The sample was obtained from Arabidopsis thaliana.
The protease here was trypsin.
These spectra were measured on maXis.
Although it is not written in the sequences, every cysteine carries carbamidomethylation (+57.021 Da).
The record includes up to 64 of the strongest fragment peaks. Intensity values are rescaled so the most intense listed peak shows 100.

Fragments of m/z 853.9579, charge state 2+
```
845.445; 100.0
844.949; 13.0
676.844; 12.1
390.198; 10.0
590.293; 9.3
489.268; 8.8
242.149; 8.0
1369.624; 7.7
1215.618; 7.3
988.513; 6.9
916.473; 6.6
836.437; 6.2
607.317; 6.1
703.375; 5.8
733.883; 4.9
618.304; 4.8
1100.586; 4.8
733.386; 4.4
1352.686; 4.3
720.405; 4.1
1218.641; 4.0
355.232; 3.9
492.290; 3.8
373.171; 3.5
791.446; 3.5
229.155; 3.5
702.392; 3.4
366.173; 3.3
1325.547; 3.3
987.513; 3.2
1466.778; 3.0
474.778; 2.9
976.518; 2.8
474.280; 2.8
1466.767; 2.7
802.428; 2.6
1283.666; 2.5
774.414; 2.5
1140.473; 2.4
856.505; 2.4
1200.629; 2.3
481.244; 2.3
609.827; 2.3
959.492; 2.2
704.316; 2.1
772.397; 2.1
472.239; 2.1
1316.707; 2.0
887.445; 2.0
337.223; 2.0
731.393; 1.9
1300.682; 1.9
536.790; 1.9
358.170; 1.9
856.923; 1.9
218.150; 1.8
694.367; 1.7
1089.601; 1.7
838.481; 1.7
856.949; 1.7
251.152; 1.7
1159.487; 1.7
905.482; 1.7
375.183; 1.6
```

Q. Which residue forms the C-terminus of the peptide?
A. Lysine, K.

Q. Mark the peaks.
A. 845.445 is parent-NH3^2, 844.949 is parent-H2O^2, 676.844 is y12^2, 390.198 is y3, 590.293 is b5-NH3, 489.268 is y4, 242.149 is b2, 1215.618 is y11, 916.473 is y8, 607.317 is b5, 703.375 is b6-NH3, 733.883 is y13^2 isotope, 618.304 is y5, 1100.586 is y10, 733.386 is y13^2, 1352.686 is y12, 720.405 is b6, 1218.641 is b11, 355.232 is b3, 492.290 is b4, 373.171 is y3-NH3, 791.446 is b7, 702.392 is b6-H2O, 366.173 is internal LHD, 987.513 is y9, 976.518 is b9, 474.280 is b4-H2O, 802.428 is y7, 774.414 is b7-NH3, 1200.629 is b11-H2O, 609.827 is b11^2, 959.492 is b9-NH3, 772.397 is b14-NH3^2, 472.239 is y4-NH3, 337.223 is b3-H2O, 731.393 is y6, 1300.682 is b12-NH3, 536.790 is b10-NH3^2, 1089.601 is b10, 251.152 is internal LH, 905.482 is b8

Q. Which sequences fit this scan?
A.
#1 QILHDIANALEVNEK, 99%

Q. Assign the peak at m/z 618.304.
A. m/z 618.304 represents y5, namely the last 5 residues (EVNEK), charge 1+.